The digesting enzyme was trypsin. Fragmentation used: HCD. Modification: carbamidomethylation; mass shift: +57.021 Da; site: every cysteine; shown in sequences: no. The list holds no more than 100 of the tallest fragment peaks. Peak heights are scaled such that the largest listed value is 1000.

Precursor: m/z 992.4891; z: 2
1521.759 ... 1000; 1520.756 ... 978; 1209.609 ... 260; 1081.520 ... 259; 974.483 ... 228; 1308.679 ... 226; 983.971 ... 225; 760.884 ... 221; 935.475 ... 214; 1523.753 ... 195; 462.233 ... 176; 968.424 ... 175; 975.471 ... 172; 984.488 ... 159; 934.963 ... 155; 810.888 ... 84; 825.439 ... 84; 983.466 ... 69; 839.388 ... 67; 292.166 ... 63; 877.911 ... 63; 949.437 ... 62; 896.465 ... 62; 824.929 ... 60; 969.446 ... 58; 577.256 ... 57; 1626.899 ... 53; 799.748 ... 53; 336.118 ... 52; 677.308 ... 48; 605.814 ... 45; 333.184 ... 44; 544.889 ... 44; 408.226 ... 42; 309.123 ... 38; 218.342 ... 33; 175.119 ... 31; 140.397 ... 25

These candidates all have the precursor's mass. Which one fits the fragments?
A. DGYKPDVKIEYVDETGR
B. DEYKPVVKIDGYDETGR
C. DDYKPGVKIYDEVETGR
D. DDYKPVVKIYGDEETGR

A

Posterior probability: 99%
Matched peaks:
ion	m/z
y1	175.119
internal-YK	292.166
y3	333.184
b3	336.118
y4	462.233
y5	577.256
y13++	760.884
y14++	824.929
y14++ iso1	825.439
y7	839.388
y16++	934.963
y8	968.424
prec-NH3++	983.971
y9	1081.520
y10	1209.609
y11	1308.679
y13	1520.756
y13 iso1	1521.759